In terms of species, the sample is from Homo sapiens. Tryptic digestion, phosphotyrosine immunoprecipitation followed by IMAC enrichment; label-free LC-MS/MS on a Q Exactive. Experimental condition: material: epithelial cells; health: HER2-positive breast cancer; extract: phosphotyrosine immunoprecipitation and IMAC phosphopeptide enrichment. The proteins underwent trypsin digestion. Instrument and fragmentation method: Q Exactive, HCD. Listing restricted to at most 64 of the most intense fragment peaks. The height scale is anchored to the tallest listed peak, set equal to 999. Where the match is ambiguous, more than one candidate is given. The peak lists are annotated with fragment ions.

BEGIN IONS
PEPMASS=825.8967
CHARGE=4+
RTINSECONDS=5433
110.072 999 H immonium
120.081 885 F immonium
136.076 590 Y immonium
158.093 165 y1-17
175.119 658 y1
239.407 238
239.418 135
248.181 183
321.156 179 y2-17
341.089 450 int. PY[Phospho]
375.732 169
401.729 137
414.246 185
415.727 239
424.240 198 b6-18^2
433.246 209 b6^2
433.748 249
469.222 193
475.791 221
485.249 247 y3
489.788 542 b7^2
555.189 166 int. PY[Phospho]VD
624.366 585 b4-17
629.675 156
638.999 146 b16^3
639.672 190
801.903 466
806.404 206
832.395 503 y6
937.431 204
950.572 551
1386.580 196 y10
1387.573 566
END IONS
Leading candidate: [TMT6plex]-SRPAHSLPPGEDGRVEPY[Phospho]VDFAEFYR (0.60); else anything else (0.40)